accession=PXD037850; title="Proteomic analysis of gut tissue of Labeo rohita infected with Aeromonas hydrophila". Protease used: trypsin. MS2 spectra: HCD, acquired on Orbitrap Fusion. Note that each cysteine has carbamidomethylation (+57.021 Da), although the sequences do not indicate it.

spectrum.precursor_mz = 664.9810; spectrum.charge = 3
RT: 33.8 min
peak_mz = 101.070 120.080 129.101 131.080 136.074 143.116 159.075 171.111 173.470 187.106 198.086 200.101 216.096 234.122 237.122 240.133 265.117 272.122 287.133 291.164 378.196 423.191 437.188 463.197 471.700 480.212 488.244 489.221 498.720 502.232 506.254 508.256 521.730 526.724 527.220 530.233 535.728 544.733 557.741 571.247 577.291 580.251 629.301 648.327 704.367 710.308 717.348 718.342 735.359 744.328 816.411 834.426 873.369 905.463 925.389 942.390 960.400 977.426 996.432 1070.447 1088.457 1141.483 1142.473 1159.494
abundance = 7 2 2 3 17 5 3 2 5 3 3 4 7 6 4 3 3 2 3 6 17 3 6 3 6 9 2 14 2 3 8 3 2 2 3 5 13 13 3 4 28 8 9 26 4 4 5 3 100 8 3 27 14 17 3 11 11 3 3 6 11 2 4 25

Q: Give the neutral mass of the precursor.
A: 1991.921 Da, from (m/z − 1.00728) × 3.

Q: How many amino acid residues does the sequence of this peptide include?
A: It contains 19 residues.

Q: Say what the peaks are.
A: 291.164 -> y(3) | 378.196 -> y(4) | 506.254 -> y(5) | 577.291 -> y(6) | 648.327 -> y(7) | 735.359 -> y(8) | 834.426 -> y(9) | 905.463 -> y(10) | 265.117 -> b(2) | 530.233 -> b(4) | 629.301 -> b(5) | 744.328 -> b(6) | 873.369 -> b(7) | 437.188 -> b(7)++ | 960.400 -> b(8) | 1088.457 -> b(9) | 544.733 -> b(9)++ | 1159.494 -> b(10) | 580.251 -> b(10)++ | 129.101 -> y(1)-H2O | 488.244 -> y(5)-H2O | 717.348 -> y(8)-H2O | 816.411 -> y(9)-H2O | 508.256 -> y(11)-H2O++ | 942.390 -> b(8)-H2O | 471.700 -> b(8)-H2O++ | 1070.447 -> b(9)-H2O | 535.728 -> b(9)-H2O++ | 1141.483 -> b(10)-H2O | 1142.473 -> b(10)-NH3 | 571.247 -> b(10)-H2O++ | 237.122 -> a(2) | 131.080 -> internal SA-CO | 143.116 -> internal AV-CO | 159.075 -> internal SA | 171.111 -> internal AV | 187.106 -> internal VS | 198.086 -> internal SQ-H2O | 200.101 -> internal QA | 216.096 -> internal SQ | 287.133 -> internal SQA | 101.070 -> Imm-Q | 136.074 -> Imm-Y

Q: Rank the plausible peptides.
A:
* YTQHVDESQAVSAAQSGSK (confidence 99%)

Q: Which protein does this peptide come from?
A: EMILIN-1 (H4Q32_014946, A0ABQ8LP27), residues 55 to 73.